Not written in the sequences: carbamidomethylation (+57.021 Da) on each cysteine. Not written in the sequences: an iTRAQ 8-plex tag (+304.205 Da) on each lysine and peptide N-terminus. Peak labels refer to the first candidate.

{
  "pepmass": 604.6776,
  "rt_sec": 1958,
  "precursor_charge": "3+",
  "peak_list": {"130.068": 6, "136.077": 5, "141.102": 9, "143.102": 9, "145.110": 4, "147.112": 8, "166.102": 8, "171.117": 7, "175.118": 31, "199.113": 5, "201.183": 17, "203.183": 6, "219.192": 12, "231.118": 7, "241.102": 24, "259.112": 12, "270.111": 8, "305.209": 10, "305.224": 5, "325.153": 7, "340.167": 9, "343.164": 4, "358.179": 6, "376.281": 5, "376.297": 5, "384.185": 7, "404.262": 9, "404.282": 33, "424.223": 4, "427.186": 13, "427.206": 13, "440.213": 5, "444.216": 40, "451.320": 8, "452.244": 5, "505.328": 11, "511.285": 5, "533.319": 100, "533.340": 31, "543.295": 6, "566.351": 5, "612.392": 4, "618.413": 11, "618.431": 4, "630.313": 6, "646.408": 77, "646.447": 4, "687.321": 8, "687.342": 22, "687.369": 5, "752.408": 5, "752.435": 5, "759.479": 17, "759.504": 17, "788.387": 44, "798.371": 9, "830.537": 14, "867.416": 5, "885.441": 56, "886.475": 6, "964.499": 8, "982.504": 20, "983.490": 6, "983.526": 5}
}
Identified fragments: {"175.118": "y(1)", "444.216": "y(4)", "543.295": "y(5)", "630.313": "y(6)", "687.342": "y(7)", "788.387": "y(8)", "885.441": "y(9)", "982.504": "y(10)", "404.282": "b(1)", "533.319": "b(2)", "646.408": "b(3)", "759.504": "b(4)", "830.537": "b(5)", "427.186": "y(4)-NH3", "867.416": "y(9)-H2O", "964.499": "y(10)-H2O", "376.281": "a(1)", "505.328": "a(2)", "618.413": "a(3)", "270.111": "PGD internal", "343.164": "PTGS internal", "440.213": "PPTGS internal"}
Peptide call: VEILAPPTGSVPGDR
Chance of being right: 99%
Modifications: only the fixed ones
Chemical formula: C73[13C]7H134N21[15N]O25
Share of listed intensity explained: 61%
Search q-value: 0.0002
Order not fixed by the main ion series: P12-D14

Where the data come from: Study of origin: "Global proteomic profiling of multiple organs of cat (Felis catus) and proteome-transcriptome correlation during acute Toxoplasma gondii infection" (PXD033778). The sample was obtained from Felis catus. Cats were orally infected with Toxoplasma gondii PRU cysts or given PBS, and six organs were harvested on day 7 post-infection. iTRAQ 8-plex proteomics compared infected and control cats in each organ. Sample details: time: 7 days post-infection. The enzyme used for digestion was trypsin. Spectra were acquired on TripleTOF 5600.